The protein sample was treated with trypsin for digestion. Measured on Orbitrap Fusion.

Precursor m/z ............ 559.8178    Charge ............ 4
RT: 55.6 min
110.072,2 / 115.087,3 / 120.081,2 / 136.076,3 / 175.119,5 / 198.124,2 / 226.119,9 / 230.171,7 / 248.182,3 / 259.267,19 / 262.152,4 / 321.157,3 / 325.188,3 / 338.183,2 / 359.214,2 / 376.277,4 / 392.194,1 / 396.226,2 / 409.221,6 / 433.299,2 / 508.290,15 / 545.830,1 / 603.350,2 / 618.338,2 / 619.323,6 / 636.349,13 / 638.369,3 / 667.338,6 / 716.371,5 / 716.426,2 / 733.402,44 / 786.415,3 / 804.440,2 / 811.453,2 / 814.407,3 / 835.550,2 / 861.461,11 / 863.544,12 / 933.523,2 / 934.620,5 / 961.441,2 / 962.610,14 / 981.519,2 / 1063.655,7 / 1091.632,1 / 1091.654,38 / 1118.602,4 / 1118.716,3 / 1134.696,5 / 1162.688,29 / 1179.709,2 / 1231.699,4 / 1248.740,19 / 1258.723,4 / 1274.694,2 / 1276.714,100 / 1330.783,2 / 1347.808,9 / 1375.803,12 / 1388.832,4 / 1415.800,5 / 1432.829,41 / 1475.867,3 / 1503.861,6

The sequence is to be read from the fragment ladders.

Precursor at m/z 559.8178 and 4+, hence neutral mass 2235.242 Da.

y ions: C-terminus first, starting mass water plus a proton (19.018):
y1 175.119: +156.101 = R
y2 338.183: +163.064 = Y
y3 409.221: +71.038 = A
y4 508.290: +99.069 = V
y5 636.349: +128.059 = Q
y6 733.402: +97.053 = P
y7 804.440: +71.038 = A
y8 861.461: +57.021 = G
Gap from the last y ion to MH+: 1374.79 = an unresolved gap

Reading from the N-terminal end, the b series starts at a proton (1.007):
b1 359.214: +358.207 = E with the terminal +229.16
b3 863.544: +504.330 = a gap, perhaps F + K(+229.16)
b4 962.610: +99.066 = V
b5 1091.654: +129.044 = E
b6 1162.688: +71.034 = A
b8 1375.803: +213.115 = a gap, perhaps G + R, or N + V
b9 1432.829: +57.026 = G
b10 1503.861: +71.032 = A

From these steps alone: [TMT6plex]-E(504.330 Da)VEA(213.115 Da)GAPQVAYR.

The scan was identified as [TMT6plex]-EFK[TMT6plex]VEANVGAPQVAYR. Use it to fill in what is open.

FK[TMT6plex] accounts for the 504.330 gap (calc. 504.326).
NV accounts for the 213.115 gap (calc. 213.111).
Calculated mass 2235.242 Da; observed 2235.242 Da.

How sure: 99%
Identified fragments:
imm. F: 120.081
imm. Y: 136.076
y1: 175.119
int(PQ-28): 198.124
int(PQ): 226.119
tag ion: 230.171
y2-17: 321.157
int(PQV): 325.188
y2: 338.183
b1: 359.214
y3-17: 392.194
int(APQV): 396.226
y3: 409.221
y4: 508.290
y5-17: 619.323
y5: 636.349
y6-17: 716.371
y6: 733.402
y7: 804.440
a3: 835.550
y8: 861.461
b3: 863.544
a4: 934.620
b4: 962.610
a5: 1063.655
b5: 1091.654
a6: 1134.696
b6: 1162.688
b7-18: 1258.723
a8: 1347.808
b8: 1375.803
b9-17: 1415.800
b9: 1432.829
a10: 1475.867
b10: 1503.861